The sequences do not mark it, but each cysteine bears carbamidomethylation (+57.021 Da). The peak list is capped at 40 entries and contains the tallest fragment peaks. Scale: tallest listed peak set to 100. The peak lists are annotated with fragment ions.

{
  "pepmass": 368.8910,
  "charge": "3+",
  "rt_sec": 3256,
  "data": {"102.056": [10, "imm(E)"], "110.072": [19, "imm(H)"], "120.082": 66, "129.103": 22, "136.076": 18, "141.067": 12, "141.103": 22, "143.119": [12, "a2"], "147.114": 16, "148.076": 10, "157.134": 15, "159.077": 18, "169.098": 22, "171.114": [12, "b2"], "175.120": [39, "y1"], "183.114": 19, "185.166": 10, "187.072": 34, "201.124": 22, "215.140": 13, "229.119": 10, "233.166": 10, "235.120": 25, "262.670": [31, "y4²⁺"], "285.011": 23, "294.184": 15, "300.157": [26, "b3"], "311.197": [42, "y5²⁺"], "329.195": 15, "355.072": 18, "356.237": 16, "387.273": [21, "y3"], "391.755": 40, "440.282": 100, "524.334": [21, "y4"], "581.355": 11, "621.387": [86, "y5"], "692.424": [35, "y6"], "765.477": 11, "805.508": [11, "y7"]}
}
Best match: LGEIAPHLVR
Posterior probability: 0.99
Mods: none | Elemental formula: C50H85N15O13 | Precursor mass error: +5.5 ppm | Protein's organism: Candida albicans | Neutral mass: 1103.651 Da | Order not fixed by the main ion series: L1-G2, L8-V9

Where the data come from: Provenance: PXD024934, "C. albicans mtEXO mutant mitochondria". Species: Candida albicans. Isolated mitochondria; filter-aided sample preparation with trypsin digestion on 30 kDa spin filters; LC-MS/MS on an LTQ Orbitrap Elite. Sample details: material: isolated mitochondria; extract: FASP trypsin digest. Cleavage enzyme: trypsin. Recorded with HCD fragmentation (instrument: LTQ Orbitrap Elite).